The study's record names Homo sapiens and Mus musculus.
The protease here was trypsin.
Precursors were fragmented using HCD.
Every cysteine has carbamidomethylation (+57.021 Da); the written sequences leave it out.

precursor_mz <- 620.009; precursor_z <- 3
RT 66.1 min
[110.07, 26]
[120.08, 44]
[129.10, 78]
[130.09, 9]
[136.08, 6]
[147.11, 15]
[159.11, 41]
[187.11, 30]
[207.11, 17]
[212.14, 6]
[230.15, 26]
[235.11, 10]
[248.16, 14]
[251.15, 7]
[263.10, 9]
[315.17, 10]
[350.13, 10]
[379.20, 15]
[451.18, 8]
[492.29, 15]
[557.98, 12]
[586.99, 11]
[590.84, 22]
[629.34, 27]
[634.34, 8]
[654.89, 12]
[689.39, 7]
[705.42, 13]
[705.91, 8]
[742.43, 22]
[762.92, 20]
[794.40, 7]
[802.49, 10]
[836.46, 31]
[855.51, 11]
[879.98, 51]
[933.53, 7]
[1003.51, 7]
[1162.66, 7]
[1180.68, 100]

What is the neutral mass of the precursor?
1857.005 Da; that is (m/z − 1.00728) times 3.

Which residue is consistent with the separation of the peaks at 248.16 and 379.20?
The residue matching the gap of 131.04 is methionine (M), residue mass 131.04.

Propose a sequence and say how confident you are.
1. VSFDTKPDLLLHLMTK | high, 99%

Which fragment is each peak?
y1: 147.11
y2: 248.16
y3: 379.20
y4: 492.29
y5: 629.34
y5²⁺: 315.17
y6: 742.43
y7: 855.51
y10: 1180.68
y10²⁺: 590.84
y11²⁺: 654.89
y13²⁺: 762.92
y14²⁺: 836.46
y14³⁺: 557.98
y15²⁺: 879.98
y15³⁺: 586.99
b2: 187.11
b9: 1003.51
y1-H2O: 129.10
y1-NH3: 130.09
y2-H2O: 230.15
y10-H2O: 1162.66
a2: 159.11
SF-CO internal: 207.11
SF internal: 235.11
LH internal: 251.15
FD internal: 263.10
SFD internal: 350.13
SFDT internal: 451.18
PDLLLH internal: 689.39
Imm-H: 110.07
Imm-F: 120.08